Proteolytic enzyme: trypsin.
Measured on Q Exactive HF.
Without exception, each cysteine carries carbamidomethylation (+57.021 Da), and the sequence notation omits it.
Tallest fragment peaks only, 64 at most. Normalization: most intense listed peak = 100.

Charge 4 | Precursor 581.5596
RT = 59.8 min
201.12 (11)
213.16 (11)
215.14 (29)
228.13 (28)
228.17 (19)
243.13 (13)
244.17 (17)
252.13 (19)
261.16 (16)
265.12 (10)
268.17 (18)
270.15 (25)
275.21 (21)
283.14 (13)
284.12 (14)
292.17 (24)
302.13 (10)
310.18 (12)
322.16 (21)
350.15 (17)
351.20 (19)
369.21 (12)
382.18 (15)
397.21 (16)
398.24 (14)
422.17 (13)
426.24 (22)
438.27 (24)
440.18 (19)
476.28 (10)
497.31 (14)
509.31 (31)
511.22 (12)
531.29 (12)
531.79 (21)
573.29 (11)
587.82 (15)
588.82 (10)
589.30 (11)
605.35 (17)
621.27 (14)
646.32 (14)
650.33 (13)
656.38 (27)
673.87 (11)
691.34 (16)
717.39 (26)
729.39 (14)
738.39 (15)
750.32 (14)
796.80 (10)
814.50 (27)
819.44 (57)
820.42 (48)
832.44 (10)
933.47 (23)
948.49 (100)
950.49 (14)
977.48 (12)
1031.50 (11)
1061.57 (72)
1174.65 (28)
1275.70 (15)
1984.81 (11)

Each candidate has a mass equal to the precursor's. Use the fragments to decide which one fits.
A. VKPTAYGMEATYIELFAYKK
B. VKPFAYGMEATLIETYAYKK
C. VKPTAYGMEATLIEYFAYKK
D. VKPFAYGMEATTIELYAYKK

C (VKPTAYGMEATLIEYFAYKK).

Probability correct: 99%
Interpreted peaks: 275.21 = y2 | 438.27 = y3 | 509.31 = y4 | 656.38 = y5 | 819.44 = y6 | 948.49 = y7 | 1061.57 = y8 | 531.29 = y8++ | 1174.65 = y9 | 587.82 = y9++ | 1275.70 = y10 | 673.87 = y11++ | 738.39 = y12++ | 832.44 = y14++ | 228.17 = b2 | 497.31 = b5 | 717.39 = b7 | 977.48 = b9 | 729.39 = y12-H2O++ | 1031.50 = b10-NH3 | 215.14 = TL internal | 243.13 = IE internal | 252.13 = PTA-H2O internal | 270.15 = PTA internal | 284.12 = EAT-H2O internal | 292.17 = YK internal | 302.13 = EAT internal | 382.18 = YFA internal | 398.24 = KPTA internal | 422.17 = EYF-H2O internal | 440.18 = EYF internal | 511.22 = EYFA internal | 621.27 = PTAYGM internal